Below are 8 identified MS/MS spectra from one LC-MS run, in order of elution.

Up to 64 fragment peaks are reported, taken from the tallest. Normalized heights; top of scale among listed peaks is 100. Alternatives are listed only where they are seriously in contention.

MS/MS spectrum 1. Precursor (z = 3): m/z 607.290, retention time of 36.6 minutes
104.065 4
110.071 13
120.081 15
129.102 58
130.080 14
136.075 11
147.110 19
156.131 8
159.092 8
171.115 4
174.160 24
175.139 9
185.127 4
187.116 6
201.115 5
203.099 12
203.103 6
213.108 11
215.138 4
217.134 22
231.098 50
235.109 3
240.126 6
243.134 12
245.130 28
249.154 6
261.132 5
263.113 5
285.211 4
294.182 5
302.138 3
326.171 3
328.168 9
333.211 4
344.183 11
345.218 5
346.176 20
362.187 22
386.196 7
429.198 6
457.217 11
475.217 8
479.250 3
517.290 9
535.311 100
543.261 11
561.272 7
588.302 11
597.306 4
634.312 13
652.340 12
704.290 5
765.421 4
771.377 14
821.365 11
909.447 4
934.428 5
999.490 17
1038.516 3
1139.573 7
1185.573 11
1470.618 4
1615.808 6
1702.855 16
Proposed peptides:
- KEDFDSVVEHWDSVK (0.90)
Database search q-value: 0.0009 | Order not shown by the fragments: K1-D5, S6-V7, V8-E9, W11-D12, S13-V14
Assignments:
104.065 4 unknown
110.071 13 immonium H
120.081 15 immonium F
129.102 58 y(1)-H2O
130.080 14 unknown
136.075 11 unknown
147.110 19 y(1)
156.131 8 unknown
159.092 8 immonium W
171.115 4 unknown
174.160 24 unknown
175.139 9 unknown
185.127 4 unknown
187.116 6 unknown
201.115 5 unknown
203.099 12 unknown
203.103 6 unknown
213.108 11 unknown
215.138 4 unknown
217.134 22 unknown
231.098 50 unknown
235.109 3 unknown
240.126 6 unknown
243.134 12 unknown
245.130 28 unknown
249.154 6 unknown
261.132 5 unknown
263.113 5 unknown
285.211 4 unknown
294.182 5 unknown
302.138 3 unknown
326.171 3 unknown
328.168 9 unknown
333.211 4 y(3)
344.183 11 unknown
345.218 5 unknown
346.176 20 unknown
362.187 22 unknown
386.196 7 y(6)(2+)
429.198 6 unknown
457.217 11 unknown
475.217 8 unknown
479.250 3 unknown
517.290 9 unknown
535.311 100 unknown
543.261 11 unknown
561.272 7 unknown
588.302 11 unknown
597.306 4 unknown
634.312 13 y(5)
652.340 12 unknown
704.290 5 b(6)-H2O
765.421 4 unknown
771.377 14 y(6)
821.365 11 b(7)
909.447 4 unknown
934.428 5 unknown
999.490 17 y(8)
1038.516 3 unknown
1139.573 7 unknown
1185.573 11 y(10)
1470.618 4 b(12)-NH3
1615.808 6 unknown
1702.855 16 unknown

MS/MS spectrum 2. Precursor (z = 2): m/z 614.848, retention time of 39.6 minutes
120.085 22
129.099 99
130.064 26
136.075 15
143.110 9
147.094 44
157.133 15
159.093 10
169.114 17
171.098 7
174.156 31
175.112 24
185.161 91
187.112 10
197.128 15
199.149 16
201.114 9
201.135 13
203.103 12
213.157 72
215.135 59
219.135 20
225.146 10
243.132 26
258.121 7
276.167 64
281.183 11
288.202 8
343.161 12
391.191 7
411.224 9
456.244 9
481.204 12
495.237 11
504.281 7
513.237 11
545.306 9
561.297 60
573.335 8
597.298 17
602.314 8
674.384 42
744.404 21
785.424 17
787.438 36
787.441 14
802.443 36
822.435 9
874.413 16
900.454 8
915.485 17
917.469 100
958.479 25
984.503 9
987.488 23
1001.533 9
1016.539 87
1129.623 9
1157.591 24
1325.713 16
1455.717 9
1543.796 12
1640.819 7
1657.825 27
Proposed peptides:
- VLVDQLGLDTR (0.99)
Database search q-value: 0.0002 | Order not shown by the fragments: T10-R11
Assignments:
120.085 22 unknown
129.099 99 unknown
130.064 26 unknown
136.075 15 unknown
143.110 9 unknown
147.094 44 unknown
157.133 15 unknown
159.093 10 unknown
169.114 17 unknown
171.098 7 unknown
174.156 31 unknown
175.112 24 unknown
185.161 91 unknown
187.112 10 unknown
197.128 15 unknown
199.149 16 unknown
201.114 9 unknown
201.135 13 unknown
203.103 12 unknown
213.157 72 b(2)
215.135 59 unknown
219.135 20 unknown
225.146 10 unknown
243.132 26 unknown
258.121 7 unknown
276.167 64 y(2)
281.183 11 unknown
288.202 8 unknown
343.161 12 internal-VDQ
391.191 7 y(3)
411.224 9 unknown
456.244 9 internal-LVDQ
481.204 12 unknown
495.237 11 unknown
504.281 7 y(4)
513.237 11 unknown
545.306 9 unknown
561.297 60 y(5)
573.335 8 unknown
597.298 17 unknown
602.314 8 unknown
674.384 42 y(6)
744.404 21 unknown
785.424 17 unknown
787.438 36 unknown
787.441 14 unknown
802.443 36 y(7)
822.435 9 unknown
874.413 16 unknown
900.454 8 unknown
915.485 17 unknown
917.469 100 y(8)
958.479 25 unknown
984.503 9 unknown
987.488 23 unknown
1001.533 9 unknown
1016.539 87 y(9)
1129.623 9 y(10)
1157.591 24 unknown
1325.713 16 unknown
1455.717 9 unknown
1543.796 12 unknown
1640.819 7 unknown
1657.825 27 unknown

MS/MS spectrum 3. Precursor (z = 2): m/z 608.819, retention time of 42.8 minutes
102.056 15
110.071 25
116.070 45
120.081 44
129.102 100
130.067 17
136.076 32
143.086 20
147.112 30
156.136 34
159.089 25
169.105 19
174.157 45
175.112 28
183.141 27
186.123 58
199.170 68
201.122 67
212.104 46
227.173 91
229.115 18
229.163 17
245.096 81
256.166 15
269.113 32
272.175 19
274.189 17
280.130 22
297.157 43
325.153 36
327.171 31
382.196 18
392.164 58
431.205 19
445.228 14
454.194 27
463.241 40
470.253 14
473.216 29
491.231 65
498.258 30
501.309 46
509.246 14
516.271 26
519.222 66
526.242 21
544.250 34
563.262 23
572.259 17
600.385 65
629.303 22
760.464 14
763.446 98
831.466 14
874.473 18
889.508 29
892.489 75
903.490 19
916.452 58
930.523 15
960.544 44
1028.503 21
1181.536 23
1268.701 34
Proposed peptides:
- [Gln->pyro-Glu]-QNVEYVNIVR (0.99)
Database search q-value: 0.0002 | Order not shown by the fragments: Q1-V3, N7-I8, V9-R10
Assignments:
102.056 15 immonium E
110.071 25 unknown
116.070 45 unknown
120.081 44 unknown
129.102 100 unknown
130.067 17 unknown
136.076 32 immonium Y
143.086 20 unknown
147.112 30 unknown
156.136 34 unknown
159.089 25 unknown
169.105 19 unknown
174.157 45 unknown
175.112 28 unknown
183.141 27 unknown
186.123 58 unknown
199.170 68 unknown
201.122 67 unknown
212.104 46 unknown
227.173 91 unknown
229.115 18 unknown
229.163 17 unknown
245.096 81 unknown
256.166 15 unknown
269.113 32 unknown
272.175 19 unknown
274.189 17 y(2)
280.130 22 unknown
297.157 43 a(3)
325.153 36 b(3)
327.171 31 unknown
382.196 18 unknown
392.164 58 unknown
431.205 19 unknown
445.228 14 unknown
454.194 27 b(4)
463.241 40 unknown
470.253 14 unknown
473.216 29 unknown
491.231 65 unknown
498.258 30 unknown
501.309 46 y(4)
509.246 14 unknown
516.271 26 unknown
519.222 66 unknown
526.242 21 unknown
544.250 34 unknown
563.262 23 unknown
572.259 17 unknown
600.385 65 y(5)
629.303 22 unknown
760.464 14 unknown
763.446 98 y(6)
831.466 14 unknown
874.473 18 y(7)-H2O
889.508 29 unknown
892.489 75 y(7)
903.490 19 unknown
916.452 58 unknown
930.523 15 unknown
960.544 44 unknown
1028.503 21 unknown
1181.536 23 unknown
1268.701 34 unknown

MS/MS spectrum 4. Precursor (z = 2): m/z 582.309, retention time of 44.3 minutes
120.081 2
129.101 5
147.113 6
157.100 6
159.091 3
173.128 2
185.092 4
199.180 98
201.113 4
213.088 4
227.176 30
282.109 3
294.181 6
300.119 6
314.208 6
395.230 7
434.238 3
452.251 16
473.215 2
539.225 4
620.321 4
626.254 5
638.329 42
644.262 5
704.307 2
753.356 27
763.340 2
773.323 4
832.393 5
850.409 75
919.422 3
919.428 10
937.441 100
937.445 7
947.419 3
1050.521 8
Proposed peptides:
- LISPDWGTFK (0.99)
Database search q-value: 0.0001 | Order not shown by the fragments: none
Assignments:
120.081 2 immonium F
129.101 5 y(1)-H2O
147.113 6 y(1)
157.100 6 unknown
159.091 3 immonium W
173.128 2 unknown
185.092 4 internal-SP
199.180 98 a(2)
201.113 4 unknown
213.088 4 internal-PD
227.176 30 b(2)
282.109 3 internal-SPD-H2O
294.181 6 y(2)
300.119 6 internal-SPD
314.208 6 b(3)
395.230 7 y(3)
434.238 3 y(4)-H2O
452.251 16 y(4)
473.215 2 unknown
539.225 4 unknown
620.321 4 y(5)-H2O
626.254 5 unknown
638.329 42 y(5)
644.262 5 unknown
704.307 2 internal-PDWGTF
753.356 27 y(6)
763.340 2 unknown
773.323 4 unknown
832.393 5 y(7)-H2O
850.409 75 y(7)
919.422 3 unknown
919.428 10 y(8)-H2O
937.441 100 y(8)
937.445 7 unknown
947.419 3 unknown
1050.521 8 y(9)

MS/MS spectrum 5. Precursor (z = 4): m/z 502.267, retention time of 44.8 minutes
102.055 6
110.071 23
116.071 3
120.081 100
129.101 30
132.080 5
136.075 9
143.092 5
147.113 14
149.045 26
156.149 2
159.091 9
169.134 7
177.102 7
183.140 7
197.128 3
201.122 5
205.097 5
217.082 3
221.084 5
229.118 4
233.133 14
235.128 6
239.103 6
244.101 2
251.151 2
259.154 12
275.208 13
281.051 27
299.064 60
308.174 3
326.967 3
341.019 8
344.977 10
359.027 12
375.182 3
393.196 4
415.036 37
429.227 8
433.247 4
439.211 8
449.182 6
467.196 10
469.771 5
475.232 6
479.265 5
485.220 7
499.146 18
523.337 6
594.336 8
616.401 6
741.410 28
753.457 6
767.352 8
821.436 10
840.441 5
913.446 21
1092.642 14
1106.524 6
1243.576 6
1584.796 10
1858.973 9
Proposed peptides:
- FGWDTHGLPIEHIIDKK (0.90)
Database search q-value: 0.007 | Order not shown by the fragments: W3-L8, P9-E11, I13-D15
Assignments:
102.055 6 immonium E
110.071 23 immonium H
116.071 3 unknown
120.081 100 immonium F
129.101 30 y(1)-H2O
132.080 5 unknown
136.075 9 unknown
143.092 5 unknown
147.113 14 y(1)
149.045 26 unknown
156.149 2 unknown
159.091 9 immonium W
169.134 7 unknown
177.102 7 a(2)
183.140 7 unknown
197.128 3 unknown
201.122 5 unknown
205.097 5 b(2)
217.082 3 unknown
221.084 5 unknown
229.118 4 unknown
233.133 14 unknown
235.128 6 unknown
239.103 6 unknown
244.101 2 unknown
251.151 2 unknown
259.154 12 unknown
275.208 13 y(2)
281.051 27 unknown
299.064 60 unknown
308.174 3 unknown
326.967 3 unknown
341.019 8 unknown
344.977 10 unknown
359.027 12 unknown
375.182 3 unknown
393.196 4 unknown
415.036 37 unknown
429.227 8 unknown
433.247 4 y(7)-NH3(2+)
439.211 8 unknown
449.182 6 unknown
467.196 10 unknown
469.771 5 unknown
475.232 6 unknown
479.265 5 internal-HIID
485.220 7 unknown
499.146 18 unknown
523.337 6 unknown
594.336 8 unknown
616.401 6 y(5)
741.410 28 unknown
753.457 6 y(6)
767.352 8 unknown
821.436 10 unknown
840.441 5 unknown
913.446 21 unknown
1092.642 14 y(9)
1106.524 6 unknown
1243.576 6 unknown
1584.796 10 unknown
1858.973 9 y(16)

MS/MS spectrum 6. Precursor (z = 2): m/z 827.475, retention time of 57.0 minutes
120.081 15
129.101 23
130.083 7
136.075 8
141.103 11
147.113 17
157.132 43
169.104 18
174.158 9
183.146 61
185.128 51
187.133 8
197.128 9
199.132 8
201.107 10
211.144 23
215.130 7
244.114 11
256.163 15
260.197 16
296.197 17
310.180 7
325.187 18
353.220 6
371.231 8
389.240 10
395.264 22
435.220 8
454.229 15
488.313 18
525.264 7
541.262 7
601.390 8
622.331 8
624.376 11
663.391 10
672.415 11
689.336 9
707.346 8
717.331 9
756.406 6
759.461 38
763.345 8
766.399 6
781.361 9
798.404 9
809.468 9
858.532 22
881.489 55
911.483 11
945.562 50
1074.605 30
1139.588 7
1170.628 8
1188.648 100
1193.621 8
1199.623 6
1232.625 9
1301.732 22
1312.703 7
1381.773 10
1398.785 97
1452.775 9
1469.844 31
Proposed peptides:
- AIAPINESVSAIVELK (0.99)
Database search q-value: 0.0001 | Order not shown by the fragments: A1-I2, S10-A11
Assignments:
120.081 15 unknown
129.101 23 y(1)-H2O
130.083 7 unknown
136.075 8 unknown
141.103 11 unknown
147.113 17 y(1)
157.132 43 a(2)
169.104 18 unknown
174.158 9 unknown
183.146 61 unknown
185.128 51 b(2)
187.133 8 unknown
197.128 9 unknown
199.132 8 unknown
201.107 10 unknown
211.144 23 internal-PI
215.130 7 unknown
244.114 11 unknown
256.163 15 b(3)
260.197 16 y(2)
296.197 17 unknown
310.180 7 unknown
325.187 18 internal-PIN
353.220 6 b(4)
371.231 8 y(3)-H2O
389.240 10 y(3)
395.264 22 internal-IAPI
435.220 8 unknown
454.229 15 internal-PINE
488.313 18 y(4)
525.264 7 unknown
541.262 7 internal-PINES
601.390 8 y(5)
622.331 8 unknown
624.376 11 unknown
663.391 10 unknown
672.415 11 unknown
689.336 9 unknown
707.346 8 unknown
717.331 9 unknown
756.406 6 unknown
759.461 38 y(7)
763.345 8 unknown
766.399 6 unknown
781.361 9 unknown
798.404 9 unknown
809.468 9 unknown
858.532 22 y(8)
881.489 55 unknown
911.483 11 unknown
945.562 50 y(9)
1074.605 30 y(10)
1139.588 7 unknown
1170.628 8 y(11)-H2O
1188.648 100 y(11)
1193.621 8 unknown
1199.623 6 unknown
1232.625 9 unknown
1301.732 22 y(12)
1312.703 7 unknown
1381.773 10 unknown
1398.785 97 y(13)
1452.775 9 unknown
1469.844 31 unknown

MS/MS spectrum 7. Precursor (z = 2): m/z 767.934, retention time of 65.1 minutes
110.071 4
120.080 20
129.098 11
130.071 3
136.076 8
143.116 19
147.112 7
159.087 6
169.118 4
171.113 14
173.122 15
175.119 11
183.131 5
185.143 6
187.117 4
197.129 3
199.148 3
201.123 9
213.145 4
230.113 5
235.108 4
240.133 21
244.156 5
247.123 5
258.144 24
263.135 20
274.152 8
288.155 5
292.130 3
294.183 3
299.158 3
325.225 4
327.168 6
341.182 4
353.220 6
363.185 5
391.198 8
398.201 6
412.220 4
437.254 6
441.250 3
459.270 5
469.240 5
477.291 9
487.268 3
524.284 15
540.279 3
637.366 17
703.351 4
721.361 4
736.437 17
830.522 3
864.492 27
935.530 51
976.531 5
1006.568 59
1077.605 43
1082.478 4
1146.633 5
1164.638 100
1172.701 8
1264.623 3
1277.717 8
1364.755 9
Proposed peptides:
- GISISAAAQVLSYVR (0.99)
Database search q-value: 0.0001 | Order not shown by the fragments: G1-I2, Y13-V14
Assignments:
110.071 4 unknown
120.080 20 unknown
129.098 11 unknown
130.071 3 unknown
136.076 8 immonium Y
143.116 19 a(2)
147.112 7 unknown
159.087 6 unknown
169.118 4 unknown
171.113 14 b(2)
173.122 15 unknown
175.119 11 y(1)
183.131 5 unknown
185.143 6 unknown
187.117 4 unknown
197.129 3 unknown
199.148 3 unknown
201.123 9 internal-IS
213.145 4 unknown
230.113 5 internal-SAA
235.108 4 unknown
240.133 21 b(3)-H2O
244.156 5 unknown
247.123 5 unknown
258.144 24 b(3)
263.135 20 unknown
274.152 8 unknown
288.155 5 internal-SIS
292.130 3 unknown
294.183 3 unknown
299.158 3 unknown
325.225 4 unknown
327.168 6 unknown
341.182 4 unknown
353.220 6 b(4)-H2O
363.185 5 unknown
391.198 8 unknown
398.201 6 unknown
412.220 4 unknown
437.254 6 y(3)
441.250 3 unknown
459.270 5 unknown
469.240 5 unknown
477.291 9 unknown
487.268 3 unknown
524.284 15 y(4)
540.279 3 unknown
637.366 17 y(5)
703.351 4 unknown
721.361 4 unknown
736.437 17 y(6)
830.522 3 unknown
864.492 27 y(7)
935.530 51 y(8)
976.531 5 unknown
1006.568 59 y(9)
1077.605 43 y(10)
1082.478 4 unknown
1146.633 5 y(11)-H2O
1164.638 100 y(11)
1172.701 8 unknown
1264.623 3 unknown
1277.717 8 y(12)
1364.755 9 y(13)

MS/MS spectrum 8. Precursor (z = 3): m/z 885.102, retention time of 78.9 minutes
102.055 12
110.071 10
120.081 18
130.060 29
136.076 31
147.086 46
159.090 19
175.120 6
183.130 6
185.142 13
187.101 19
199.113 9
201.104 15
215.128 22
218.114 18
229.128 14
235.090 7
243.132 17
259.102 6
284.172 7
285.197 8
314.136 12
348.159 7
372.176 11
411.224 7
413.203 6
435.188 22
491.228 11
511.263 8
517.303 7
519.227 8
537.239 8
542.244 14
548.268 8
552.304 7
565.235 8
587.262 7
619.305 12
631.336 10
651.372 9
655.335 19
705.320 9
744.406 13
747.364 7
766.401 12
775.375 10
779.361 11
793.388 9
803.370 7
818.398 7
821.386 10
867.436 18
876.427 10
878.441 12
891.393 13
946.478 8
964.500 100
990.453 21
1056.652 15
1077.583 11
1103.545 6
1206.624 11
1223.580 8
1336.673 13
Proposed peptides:
- LEEFGEWVLQSEELPTDVELYK (0.99)
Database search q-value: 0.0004 | Order not shown by the fragments: L1-E2, F4-E6, Q10-E12, E19-K22
Assignments:
102.055 12 immonium E
110.071 10 unknown
120.081 18 immonium F
130.060 29 unknown
136.076 31 immonium Y
147.086 46 unknown
159.090 19 immonium W
175.120 6 unknown
183.130 6 unknown
185.142 13 unknown
187.101 19 unknown
199.113 9 unknown
201.104 15 unknown
215.128 22 unknown
218.114 18 unknown
229.128 14 unknown
235.090 7 unknown
243.132 17 b(2)
259.102 6 unknown
284.172 7 unknown
285.197 8 unknown
314.136 12 internal-PTD
348.159 7 unknown
372.176 11 b(3)
411.224 7 unknown
413.203 6 internal-PTDV
435.188 22 unknown
491.228 11 unknown
511.263 8 unknown
517.303 7 unknown
519.227 8 unknown
537.239 8 unknown
542.244 14 internal-PTDVE
548.268 8 unknown
552.304 7 y(4)
565.235 8 unknown
587.262 7 unknown
619.305 12 unknown
631.336 10 unknown
651.372 9 y(5)
655.335 19 internal-PTDVEL
705.320 9 b(6)
744.406 13 unknown
747.364 7 unknown
766.401 12 y(6)
775.375 10 unknown
779.361 11 unknown
793.388 9 unknown
803.370 7 unknown
818.398 7 unknown
821.386 10 unknown
867.436 18 y(7)
876.427 10 unknown
878.441 12 unknown
891.393 13 b(7)
946.478 8 y(8)-H2O
964.500 100 y(8)
990.453 21 b(8)
1056.652 15 unknown
1077.583 11 y(9)
1103.545 6 b(9)
1206.624 11 y(10)
1223.580 8 unknown
1336.673 13 unknown

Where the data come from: Cleavage enzyme: trypsin.